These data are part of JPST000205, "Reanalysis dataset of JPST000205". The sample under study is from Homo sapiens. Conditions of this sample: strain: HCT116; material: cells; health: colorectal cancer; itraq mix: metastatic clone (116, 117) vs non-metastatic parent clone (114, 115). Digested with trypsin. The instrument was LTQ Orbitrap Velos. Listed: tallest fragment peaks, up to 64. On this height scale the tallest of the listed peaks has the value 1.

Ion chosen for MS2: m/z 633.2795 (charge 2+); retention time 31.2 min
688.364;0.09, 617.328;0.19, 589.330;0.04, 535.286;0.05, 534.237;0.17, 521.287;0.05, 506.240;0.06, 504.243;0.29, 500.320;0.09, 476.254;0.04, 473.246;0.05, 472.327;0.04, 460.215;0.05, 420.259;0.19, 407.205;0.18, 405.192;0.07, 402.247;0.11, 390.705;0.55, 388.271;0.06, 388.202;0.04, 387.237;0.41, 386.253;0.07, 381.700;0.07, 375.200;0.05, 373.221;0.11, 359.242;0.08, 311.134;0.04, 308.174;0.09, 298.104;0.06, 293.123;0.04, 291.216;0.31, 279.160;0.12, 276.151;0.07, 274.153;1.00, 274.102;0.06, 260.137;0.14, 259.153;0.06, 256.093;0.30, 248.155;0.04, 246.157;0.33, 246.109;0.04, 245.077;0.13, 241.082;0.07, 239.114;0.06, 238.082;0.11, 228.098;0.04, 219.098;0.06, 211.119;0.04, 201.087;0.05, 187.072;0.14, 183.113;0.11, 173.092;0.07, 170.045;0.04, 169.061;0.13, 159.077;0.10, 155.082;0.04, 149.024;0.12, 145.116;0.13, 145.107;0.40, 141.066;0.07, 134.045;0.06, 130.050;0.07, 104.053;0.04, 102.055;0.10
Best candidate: [iTRAQ4plex]-ETELAEEGED
Probability: 98%
Formula: C48[13C]3H80N11[15N]O25 | Precursor mass error: +1.3 ppm | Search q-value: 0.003 | Measured neutral mass: 1264.544 Da | Residues the ladder does not order: E6-E9
Matched peaks: 274.153 -> b(1), 246.157 -> a(1), 504.243 -> b(3), 617.328 -> b(4), 245.077 -> y(2)-H2O, 102.055 -> immonium E, 688.364 -> b(5), 134.045 -> y(1), 375.200 -> b(2), 589.330 -> a(4)